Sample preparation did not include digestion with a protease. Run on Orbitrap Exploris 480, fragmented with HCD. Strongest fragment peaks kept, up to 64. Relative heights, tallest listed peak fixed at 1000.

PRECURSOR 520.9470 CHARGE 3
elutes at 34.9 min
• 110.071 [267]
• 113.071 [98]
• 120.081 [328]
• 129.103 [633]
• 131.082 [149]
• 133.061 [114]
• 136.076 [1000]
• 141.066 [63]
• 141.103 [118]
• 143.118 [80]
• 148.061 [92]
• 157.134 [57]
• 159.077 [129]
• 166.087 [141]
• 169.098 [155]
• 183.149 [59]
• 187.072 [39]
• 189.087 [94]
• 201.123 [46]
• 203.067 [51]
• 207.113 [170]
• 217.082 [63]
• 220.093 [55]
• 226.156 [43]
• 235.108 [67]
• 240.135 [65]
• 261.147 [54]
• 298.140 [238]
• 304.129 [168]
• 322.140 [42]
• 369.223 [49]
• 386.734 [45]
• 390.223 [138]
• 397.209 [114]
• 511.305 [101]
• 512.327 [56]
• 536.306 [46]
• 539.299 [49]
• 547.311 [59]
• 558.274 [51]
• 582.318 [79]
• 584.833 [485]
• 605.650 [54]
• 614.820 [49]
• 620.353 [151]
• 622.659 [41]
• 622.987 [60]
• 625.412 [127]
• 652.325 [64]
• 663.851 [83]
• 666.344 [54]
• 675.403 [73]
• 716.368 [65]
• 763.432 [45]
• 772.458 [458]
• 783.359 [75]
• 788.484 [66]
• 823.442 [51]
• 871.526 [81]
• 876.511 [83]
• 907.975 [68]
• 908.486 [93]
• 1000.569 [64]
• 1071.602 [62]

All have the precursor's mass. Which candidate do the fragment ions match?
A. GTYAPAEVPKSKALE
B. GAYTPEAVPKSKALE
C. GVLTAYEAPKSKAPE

Candidate A. b and y ions matched: 14 for A, 10 for B and 1 for C.

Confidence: 99%
Assigned peaks:
mz,ion
148.061,y1
261.147,y2
547.311,y5
675.403,y6
772.458,y7
386.734,y7^2
871.526,y8
1000.569,y9
1071.602,y10
536.306,y10^2
584.833,y11^2
620.353,y12^2
159.077,b2
322.140,b3
141.066,b2-H2O
304.129,b3-H2O
131.082,a2
141.103,int AP-CO
169.098,int AP
207.113,int YA-CO
226.156,int PK
235.108,int YA
240.135,int APA
298.140,int PAE
397.209,int PAEV
136.076,immonium Y